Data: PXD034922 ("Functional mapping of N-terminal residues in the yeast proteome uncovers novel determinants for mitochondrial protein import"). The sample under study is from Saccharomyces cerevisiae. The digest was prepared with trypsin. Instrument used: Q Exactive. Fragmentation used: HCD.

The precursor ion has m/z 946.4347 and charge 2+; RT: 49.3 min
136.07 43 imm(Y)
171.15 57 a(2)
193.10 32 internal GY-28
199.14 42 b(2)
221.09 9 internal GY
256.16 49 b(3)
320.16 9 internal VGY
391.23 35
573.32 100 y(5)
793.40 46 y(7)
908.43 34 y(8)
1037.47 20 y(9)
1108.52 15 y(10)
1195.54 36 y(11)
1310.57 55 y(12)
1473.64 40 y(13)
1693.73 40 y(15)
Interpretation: VVGYYN[Deamidated]SAEDGYPDTLK [very high]
Mass error: +1.3 ppm
Share of listed intensity explained: 95%
Species: Saccharomyces cerevisiae
Neutral mass: 1890.855 Da